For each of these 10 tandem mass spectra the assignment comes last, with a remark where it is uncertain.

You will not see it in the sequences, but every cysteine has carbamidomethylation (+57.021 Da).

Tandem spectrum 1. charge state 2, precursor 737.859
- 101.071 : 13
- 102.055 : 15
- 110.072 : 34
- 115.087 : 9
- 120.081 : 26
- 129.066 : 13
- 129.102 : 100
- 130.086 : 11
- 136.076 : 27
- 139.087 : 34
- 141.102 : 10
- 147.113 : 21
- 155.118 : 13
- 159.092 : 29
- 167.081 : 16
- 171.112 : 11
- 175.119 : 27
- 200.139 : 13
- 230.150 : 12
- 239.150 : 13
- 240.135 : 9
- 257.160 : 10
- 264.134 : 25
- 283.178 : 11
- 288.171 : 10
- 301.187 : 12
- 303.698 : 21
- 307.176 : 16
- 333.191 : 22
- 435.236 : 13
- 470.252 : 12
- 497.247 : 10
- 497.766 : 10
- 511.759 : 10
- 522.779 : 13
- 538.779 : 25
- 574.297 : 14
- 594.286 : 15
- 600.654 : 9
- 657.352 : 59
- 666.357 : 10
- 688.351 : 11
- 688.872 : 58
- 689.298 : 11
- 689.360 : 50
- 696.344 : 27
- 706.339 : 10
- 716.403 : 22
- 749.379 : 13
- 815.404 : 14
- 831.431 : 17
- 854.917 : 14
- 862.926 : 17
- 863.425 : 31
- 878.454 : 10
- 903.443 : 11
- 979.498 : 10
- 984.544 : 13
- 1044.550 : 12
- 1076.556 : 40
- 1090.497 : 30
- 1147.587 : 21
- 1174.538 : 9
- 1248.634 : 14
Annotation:
y1-H2O 129.102
precursor-H3PO4^2 688.872
y9-H3PO4 1076.556
imm H 110.072
imm W 159.092
y5 696.344
y9-H3PO4^2 538.779
y2 333.191
y1 147.113
y10-H3PO4 1147.587
imm E 102.055
y10-H3PO4^2 574.297
y11-H3PO4 1248.634
b10-H3PO4^2 522.779
b3 301.187
b10-H3PO4 1044.550
y3 470.252
b2 230.150
b3-H2O 283.178
y1-NH3 130.086
y8-H3PO4 979.498
y7-H3PO4 878.454
y9 1174.538
Likeliest peptide: KTAPTLS(+79.97)PEHWK - 85%; else KTAPT(+79.97)LSPEHWK - 10%
Theoretical neutral mass: 1473.7017 Da
Residues the ladder does not order: K1-T2, P4-S7, P8-E9

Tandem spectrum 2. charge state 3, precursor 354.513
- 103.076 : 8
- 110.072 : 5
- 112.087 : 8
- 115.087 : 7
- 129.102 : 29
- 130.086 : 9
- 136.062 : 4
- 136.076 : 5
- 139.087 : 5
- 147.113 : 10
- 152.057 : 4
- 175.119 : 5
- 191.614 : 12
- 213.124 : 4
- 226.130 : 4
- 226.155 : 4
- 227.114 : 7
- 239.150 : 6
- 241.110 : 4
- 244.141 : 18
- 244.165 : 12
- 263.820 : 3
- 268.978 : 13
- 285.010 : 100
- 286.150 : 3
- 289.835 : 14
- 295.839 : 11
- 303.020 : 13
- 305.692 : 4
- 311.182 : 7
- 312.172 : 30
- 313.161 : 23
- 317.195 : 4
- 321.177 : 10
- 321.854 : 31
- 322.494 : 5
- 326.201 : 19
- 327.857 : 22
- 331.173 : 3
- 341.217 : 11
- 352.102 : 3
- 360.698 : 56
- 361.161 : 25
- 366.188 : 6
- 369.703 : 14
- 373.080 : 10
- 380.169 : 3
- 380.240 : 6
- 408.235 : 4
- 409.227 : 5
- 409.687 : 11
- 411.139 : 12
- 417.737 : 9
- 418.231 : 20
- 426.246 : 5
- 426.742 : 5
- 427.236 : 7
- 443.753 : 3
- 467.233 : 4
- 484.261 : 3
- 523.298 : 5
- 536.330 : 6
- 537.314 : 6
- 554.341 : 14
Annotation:
b7-H3PO4^2 360.698
precursor-H3PO4^3 321.854
b6-H3PO4^2 312.172
y1-H2O 129.102
b6^2 361.161
b3-H3PO4 313.161
y6^2 326.201
b2 244.141
y5 554.341
y2 244.165
b3 411.139
b7^2 409.687
y3 341.217
y1 147.113
y1-NH3 130.086
imm R-NH3 112.087
internal-PGR 311.182
b2-NH3 227.114
y5-NH3 537.314
b8-H3PO4^2 409.227
b2-H2O 226.130
internal-PGRP 408.235
y2-H2O 226.155
b5-H3PO4 467.233
Likeliest peptide: SRS(+79.97)PGRPPK - 98%
Theoretical neutral mass: 1060.5179 Da
Residues the ladder does not order: S1-R2, G5-R6

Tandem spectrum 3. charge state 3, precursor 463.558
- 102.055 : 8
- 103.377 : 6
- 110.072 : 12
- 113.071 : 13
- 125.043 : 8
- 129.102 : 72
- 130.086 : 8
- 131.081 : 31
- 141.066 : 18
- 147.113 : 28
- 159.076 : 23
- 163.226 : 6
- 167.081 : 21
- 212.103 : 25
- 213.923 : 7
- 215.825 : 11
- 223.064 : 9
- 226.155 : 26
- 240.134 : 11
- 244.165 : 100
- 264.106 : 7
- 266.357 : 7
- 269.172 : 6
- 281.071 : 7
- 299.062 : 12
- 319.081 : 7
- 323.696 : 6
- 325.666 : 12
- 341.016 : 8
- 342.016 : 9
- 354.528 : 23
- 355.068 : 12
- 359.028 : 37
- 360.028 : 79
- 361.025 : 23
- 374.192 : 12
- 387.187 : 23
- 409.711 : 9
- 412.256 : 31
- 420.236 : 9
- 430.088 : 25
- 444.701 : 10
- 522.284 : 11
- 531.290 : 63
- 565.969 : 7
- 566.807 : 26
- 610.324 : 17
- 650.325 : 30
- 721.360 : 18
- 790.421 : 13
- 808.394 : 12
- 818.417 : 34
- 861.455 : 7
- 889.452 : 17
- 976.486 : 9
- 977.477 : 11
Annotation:
y2 244.165
y1-H2O 129.102
y10-H3PO4^2 531.290
a2 131.081
y4 412.256
y12-H2O^2 650.325
y1 147.113
y2-H2O 226.155
y11-H3PO4^2 566.807
b3-H2O 212.103
y10^3 387.187
b2 159.076
b2-H2O 141.066
y12-H3PO4^2 610.324
b10-H3PO4 976.486
y1-NH3 130.086
imm E 102.055
Likeliest peptide: ASAPERTPS(+79.97)PAPK - 60%; else ASAPERT(+79.97)PSPAPK - 40%

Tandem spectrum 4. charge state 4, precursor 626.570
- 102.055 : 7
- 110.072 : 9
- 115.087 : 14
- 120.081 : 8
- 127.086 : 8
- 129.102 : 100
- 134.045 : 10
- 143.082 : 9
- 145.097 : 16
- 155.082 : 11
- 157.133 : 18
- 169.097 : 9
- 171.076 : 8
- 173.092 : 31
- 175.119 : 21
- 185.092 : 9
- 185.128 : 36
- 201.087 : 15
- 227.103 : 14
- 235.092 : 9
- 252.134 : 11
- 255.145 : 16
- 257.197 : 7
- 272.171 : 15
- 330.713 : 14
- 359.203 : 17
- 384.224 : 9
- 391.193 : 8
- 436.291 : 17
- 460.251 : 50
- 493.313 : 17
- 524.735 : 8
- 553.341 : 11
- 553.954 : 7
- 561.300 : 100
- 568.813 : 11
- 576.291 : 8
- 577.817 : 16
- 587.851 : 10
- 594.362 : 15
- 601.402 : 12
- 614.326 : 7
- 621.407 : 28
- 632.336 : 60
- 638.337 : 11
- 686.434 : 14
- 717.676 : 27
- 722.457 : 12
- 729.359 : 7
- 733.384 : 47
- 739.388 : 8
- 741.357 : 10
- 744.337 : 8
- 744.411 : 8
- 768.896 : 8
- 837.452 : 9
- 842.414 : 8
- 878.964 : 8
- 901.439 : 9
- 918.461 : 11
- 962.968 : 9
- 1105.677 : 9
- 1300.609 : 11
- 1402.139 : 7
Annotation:
y5 561.300
y6 632.336
y4 460.251
y7 733.384
internal-TA 173.092
b6 621.407
y1 175.119
y3 359.203
internal-PPLK 436.291
b5 493.313
y2-NH3 255.145
internal-TA-CO 145.097
y2 272.171
b7 722.457
y13-H3PO4 1300.609
y9 918.461
internal-GP 155.082
b11^2 553.341
internal-GPP 252.134
b12-H3PO4^2 587.851
internal-PS 185.092
y9-NH3 901.439
b2-NH3 169.097
b11 1105.677
internal-PASK 384.224
b15-H3PO4^2 744.411
y17-H3PO4^2 842.414
internal-GP-CO 127.086
y6-H2O 614.326
imm E 102.055
Likeliest peptide: KGPPLKTPASKS(+79.97)PSEGQTATTSPR - 90%
Theoretical neutral mass: 2502.2479 Da
Residues the ladder does not order: K1-L5, P8-K11, S12-E15, G16-Q17

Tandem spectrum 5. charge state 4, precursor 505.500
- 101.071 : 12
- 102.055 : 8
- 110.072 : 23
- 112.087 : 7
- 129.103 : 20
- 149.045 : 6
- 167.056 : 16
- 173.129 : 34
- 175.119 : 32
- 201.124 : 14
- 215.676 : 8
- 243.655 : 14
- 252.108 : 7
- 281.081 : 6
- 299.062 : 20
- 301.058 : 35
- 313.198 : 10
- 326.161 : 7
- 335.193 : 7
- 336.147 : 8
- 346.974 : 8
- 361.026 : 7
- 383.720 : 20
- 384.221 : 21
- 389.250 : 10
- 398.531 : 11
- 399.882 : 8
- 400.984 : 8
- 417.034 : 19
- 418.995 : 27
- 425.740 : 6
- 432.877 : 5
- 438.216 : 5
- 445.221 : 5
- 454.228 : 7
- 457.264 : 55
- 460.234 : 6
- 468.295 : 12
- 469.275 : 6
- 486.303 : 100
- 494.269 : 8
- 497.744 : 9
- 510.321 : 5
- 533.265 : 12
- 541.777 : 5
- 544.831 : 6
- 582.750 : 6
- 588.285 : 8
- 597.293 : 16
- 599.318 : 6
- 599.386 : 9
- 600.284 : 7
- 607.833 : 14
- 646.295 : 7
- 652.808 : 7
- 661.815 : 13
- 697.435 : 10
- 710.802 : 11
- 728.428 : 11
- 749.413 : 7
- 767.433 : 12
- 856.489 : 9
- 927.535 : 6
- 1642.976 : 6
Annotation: -
Likeliest peptide: no peptide assigned

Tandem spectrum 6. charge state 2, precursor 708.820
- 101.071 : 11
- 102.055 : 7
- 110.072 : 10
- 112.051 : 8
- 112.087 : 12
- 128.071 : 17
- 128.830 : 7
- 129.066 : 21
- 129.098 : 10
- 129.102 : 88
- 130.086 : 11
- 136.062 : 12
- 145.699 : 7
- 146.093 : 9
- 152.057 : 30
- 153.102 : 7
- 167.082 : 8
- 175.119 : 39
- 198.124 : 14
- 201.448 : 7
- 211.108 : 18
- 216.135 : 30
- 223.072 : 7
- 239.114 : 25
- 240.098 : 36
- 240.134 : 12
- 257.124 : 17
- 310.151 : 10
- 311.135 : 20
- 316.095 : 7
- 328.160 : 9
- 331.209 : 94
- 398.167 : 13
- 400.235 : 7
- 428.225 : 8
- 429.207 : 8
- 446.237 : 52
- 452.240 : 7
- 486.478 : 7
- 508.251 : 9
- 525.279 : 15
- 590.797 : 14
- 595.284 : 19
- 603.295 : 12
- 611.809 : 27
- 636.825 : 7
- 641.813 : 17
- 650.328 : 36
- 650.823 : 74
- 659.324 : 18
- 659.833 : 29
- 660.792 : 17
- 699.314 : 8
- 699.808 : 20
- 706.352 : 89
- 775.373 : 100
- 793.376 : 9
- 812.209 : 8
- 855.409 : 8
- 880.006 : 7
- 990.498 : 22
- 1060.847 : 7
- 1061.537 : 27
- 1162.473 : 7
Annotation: -
Likeliest peptide: none found

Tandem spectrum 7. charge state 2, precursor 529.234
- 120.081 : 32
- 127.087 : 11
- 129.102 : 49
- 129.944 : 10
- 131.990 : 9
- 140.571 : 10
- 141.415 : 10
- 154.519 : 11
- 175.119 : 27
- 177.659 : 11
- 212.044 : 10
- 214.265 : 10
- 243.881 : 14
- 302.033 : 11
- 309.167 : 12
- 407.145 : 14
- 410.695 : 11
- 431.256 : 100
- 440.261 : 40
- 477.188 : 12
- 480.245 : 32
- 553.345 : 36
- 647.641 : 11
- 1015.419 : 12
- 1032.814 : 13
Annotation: -
Likeliest peptide: no confident match

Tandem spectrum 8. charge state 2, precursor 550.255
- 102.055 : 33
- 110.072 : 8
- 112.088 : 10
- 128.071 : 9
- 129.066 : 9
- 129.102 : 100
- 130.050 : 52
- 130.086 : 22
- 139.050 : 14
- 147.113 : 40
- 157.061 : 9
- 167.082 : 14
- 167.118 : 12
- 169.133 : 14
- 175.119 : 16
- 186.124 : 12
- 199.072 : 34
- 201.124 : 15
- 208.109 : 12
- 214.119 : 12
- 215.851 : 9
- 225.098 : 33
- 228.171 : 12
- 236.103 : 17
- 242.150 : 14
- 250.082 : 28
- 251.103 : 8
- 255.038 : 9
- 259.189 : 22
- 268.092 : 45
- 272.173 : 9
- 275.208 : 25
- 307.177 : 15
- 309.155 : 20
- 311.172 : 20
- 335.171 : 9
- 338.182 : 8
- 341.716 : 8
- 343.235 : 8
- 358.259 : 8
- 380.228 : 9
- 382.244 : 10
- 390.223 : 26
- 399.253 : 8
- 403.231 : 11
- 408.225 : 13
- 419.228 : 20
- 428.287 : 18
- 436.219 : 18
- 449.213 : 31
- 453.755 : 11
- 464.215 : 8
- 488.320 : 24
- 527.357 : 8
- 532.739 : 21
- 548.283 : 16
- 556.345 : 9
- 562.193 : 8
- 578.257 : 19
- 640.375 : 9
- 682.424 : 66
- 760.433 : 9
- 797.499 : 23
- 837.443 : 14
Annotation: -
Likeliest peptide: no peptide assigned

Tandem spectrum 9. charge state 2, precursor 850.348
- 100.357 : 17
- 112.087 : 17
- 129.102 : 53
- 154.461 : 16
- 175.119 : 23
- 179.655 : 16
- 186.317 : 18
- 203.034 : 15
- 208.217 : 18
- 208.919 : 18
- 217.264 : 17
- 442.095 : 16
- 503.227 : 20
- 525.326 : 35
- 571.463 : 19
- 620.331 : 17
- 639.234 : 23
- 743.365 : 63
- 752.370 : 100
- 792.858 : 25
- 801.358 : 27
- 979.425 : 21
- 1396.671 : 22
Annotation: -
Likeliest peptide: unidentified

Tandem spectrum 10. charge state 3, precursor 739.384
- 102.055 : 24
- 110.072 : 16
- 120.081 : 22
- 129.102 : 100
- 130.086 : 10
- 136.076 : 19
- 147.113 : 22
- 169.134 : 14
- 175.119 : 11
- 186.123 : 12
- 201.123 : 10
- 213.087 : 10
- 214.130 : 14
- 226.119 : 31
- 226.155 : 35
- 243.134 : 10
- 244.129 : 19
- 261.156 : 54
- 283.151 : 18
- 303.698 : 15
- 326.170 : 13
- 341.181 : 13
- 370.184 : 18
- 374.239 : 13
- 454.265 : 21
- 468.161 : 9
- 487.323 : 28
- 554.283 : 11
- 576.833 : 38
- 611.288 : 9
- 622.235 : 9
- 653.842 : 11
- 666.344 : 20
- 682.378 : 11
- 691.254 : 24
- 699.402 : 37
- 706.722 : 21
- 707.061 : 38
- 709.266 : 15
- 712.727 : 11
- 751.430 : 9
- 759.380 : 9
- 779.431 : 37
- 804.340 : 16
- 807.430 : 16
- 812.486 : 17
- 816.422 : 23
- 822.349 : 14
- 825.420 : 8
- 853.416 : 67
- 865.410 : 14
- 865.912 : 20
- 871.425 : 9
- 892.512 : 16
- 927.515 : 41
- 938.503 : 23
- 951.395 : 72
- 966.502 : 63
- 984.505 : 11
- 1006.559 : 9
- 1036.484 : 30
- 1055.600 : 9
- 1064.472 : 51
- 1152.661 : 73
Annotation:
y1-H2O 129.102
y10 1152.661
b9 951.395
b9-H3PO4 853.416
b10-H3PO4 966.502
y2 261.156
b10 1064.472
y8 927.515
y10^2 576.833
precursor-H3PO4^3 M+1 707.061
y6 699.402
internal-PK 226.155
a10 1036.484
y4 487.323
b7-H2O 691.254
imm E 102.055
b16-H3PO4^2 816.422
y1 147.113
precursor-H3PO4^3 706.722
internal-IPKD 454.265
b16^2 M+1 865.912
internal-PKDLPD 666.344
y2-NH3 244.129
b3-H2O 283.151
b4-H3PO4 370.184
y7 812.486
b8-H2O 804.340
b7 709.266
b2 214.130
b16^2 865.410
b8 822.349
y3 374.239
internal-PKD 341.181
internal-DLP 326.170
b13-H3PO4^2 653.842
y6-NH3 682.378
internal-LE 243.134
internal-SL 201.123
internal-PD 213.087
y1-NH3 130.086
y9 1055.600
b7-H3PO4 611.288
b4 468.161
b6 622.235
Likeliest peptide: RGSS(+79.97)PGSLEIPKDLPDILNK - 55%; else RGS(+79.97)SPGSLEIPKDLPDILNK - 40%

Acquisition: This sample is of Homo sapiens origin. Instrument | Q Exactive HF.